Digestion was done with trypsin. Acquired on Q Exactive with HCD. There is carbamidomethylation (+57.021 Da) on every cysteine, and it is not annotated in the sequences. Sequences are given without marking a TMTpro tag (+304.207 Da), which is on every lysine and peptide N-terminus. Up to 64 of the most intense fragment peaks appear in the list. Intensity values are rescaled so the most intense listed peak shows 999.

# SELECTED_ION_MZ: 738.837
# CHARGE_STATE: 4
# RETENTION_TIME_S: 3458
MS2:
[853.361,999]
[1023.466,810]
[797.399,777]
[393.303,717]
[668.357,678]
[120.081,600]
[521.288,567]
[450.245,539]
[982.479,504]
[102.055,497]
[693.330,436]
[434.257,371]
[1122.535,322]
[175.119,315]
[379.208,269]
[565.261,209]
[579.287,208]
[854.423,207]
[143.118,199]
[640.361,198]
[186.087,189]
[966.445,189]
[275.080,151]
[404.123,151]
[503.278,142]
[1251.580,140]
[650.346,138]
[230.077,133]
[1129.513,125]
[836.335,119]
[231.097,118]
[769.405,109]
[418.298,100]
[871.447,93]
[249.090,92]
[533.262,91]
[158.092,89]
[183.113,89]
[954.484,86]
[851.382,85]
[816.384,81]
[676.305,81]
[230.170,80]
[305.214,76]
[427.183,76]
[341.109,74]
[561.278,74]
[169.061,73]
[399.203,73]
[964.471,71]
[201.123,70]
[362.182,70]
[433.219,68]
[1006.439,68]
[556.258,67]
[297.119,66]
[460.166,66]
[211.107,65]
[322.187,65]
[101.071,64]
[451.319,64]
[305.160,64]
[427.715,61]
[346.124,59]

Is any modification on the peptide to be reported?
Yes; oxidation on M7.

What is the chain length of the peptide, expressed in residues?
Number of residues: 23.

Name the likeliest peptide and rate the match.
1. ESFEGQM[Oxidation]TEDNIEVGICNEAGFR - 0.99

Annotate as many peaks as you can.
101.071: Imm-Q
102.055: Imm-E
120.081: Imm-F
158.092: y1-NH3
175.119: y1
186.087: int. GQ
230.077: int. DN
231.097: int. TE
249.090: int. M[Oxidation]T
275.080: int. CN
305.160: y2-NH3
305.214: whole tag
322.187: y2
346.124: int. TED
362.182: y3-NH3
379.208: y3
404.123: int. CNE
427.183: y7++
433.219: y4-NH3
434.257: b1
450.245: y4
460.166: int. TEDN
503.278: b2-H2O
521.288: b2
561.278: y5-H2O
579.287: y5
640.361: a3
650.346: b3-H2O
668.357: b3
676.305: y6-NH3
693.330: y6
769.405: a4
797.399: b4
836.335: y7-NH3
853.361: y7
854.423: b5
954.484: a6
964.471: b6-H2O
966.445: y8
982.479: b6
1006.439: y9-NH3
1023.466: y9
1122.535: y10
1129.513: b7
1251.580: y11

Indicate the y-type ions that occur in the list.
y1, y2, y3, y4, y5, y6, y7, y8, y9, y10 and y11.

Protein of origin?
Proteasome subunit alpha type-2 (PSMA2, P25787), residues 197 to 219.

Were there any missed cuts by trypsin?
No.